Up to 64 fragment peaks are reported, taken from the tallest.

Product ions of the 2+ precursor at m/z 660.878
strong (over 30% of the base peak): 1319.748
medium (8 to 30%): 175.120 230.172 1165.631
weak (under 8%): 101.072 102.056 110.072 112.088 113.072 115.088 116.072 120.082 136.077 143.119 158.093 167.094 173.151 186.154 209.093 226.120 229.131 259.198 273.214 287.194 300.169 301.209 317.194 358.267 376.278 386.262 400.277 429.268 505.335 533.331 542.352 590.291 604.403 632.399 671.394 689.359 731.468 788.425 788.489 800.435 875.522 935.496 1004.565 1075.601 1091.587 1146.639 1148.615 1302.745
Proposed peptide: [TMT6plex]-GVFVVGSEAAR (confidence 99%)
PTMs: a TMT 6/10/11-plex tag on the N-terminus
Elemental formula: C56[13C]4H98N15[15N]O17
Calculated monoisotopic mass: 1319.7400 Da
Ion assignments:
- y1, 175.120
- y3, 317.194
- y6, 590.291
- y7, 689.359
- y8, 788.425
- y9, 935.496
- b1, 287.194
- b2, 386.262
- b3, 533.331
- b4, 632.399
- b5, 731.468
- b6, 788.489
- b7, 875.522
- b8, 1004.565
- b9, 1075.601
- b10, 1146.639
- y1-NH3, 158.093
- y2-NH3, 229.131
- y3-NH3, 300.169
- a1, 259.198
- a2, 358.267
- a3, 505.335
- a4, 604.403
- immonium E, 102.056
- immonium R-NH3, 112.088
- immonium F, 120.082
- cleaved tag, 230.172

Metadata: Sampled organism(s): Cupriavidus necator H16. Conditions of this sample: strain: H16; material: cells. The proteins underwent trypsin digestion. The spectra were recorded on Q Exactive. Fragments with a clear isotope pattern were recalculated as singly charged ions.